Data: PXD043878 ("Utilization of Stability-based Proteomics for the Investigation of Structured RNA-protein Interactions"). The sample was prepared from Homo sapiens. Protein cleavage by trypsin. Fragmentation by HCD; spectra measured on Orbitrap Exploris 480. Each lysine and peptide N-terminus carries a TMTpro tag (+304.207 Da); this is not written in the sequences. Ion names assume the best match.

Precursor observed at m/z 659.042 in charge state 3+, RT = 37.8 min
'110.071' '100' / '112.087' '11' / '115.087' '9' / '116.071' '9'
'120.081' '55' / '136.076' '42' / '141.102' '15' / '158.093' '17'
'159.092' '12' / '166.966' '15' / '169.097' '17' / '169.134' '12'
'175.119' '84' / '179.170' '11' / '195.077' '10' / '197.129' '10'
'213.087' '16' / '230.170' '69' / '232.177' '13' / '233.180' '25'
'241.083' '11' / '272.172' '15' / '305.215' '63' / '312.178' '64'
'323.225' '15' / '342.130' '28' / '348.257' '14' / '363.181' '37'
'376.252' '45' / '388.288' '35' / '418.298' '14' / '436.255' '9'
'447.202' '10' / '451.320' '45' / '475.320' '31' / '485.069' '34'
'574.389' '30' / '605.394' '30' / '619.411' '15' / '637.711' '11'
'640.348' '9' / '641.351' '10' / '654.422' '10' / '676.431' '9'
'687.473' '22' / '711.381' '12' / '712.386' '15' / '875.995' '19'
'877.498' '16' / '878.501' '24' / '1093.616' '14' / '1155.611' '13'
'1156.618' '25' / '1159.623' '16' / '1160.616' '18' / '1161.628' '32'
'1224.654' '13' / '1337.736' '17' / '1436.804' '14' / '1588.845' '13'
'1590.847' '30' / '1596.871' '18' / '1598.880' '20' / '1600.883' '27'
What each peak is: 175.119 = y1, 305.215 = whole tag, 376.252 = b1, 475.320 = b2, 574.389 = b3, 687.473 = b4, 1337.736 = y9-CH4SO, 158.093 = y1-NH3, 1436.804 = y10-CH4SO, 348.257 = a1, 1093.616 = y7-CH4SO, 1224.654 = y8-CH4SO, 637.711 = parent-CH4SO^3, 112.087 = immonium R-NH3, 654.422 = b7^2
Match: AVVLMGKNTM[Oxidation]MR (confidence 45%); else AVVLMGKNTMM[Oxidation]R (confidence 45%); else AVVLM[Oxidation]GKNTMMR (confidence 10%)
These differ only in where the modification sits.
Protein match: Large ribosomal subunit protein uL10 (RPLP0, P05388)
Observed mass: 1974.104 Da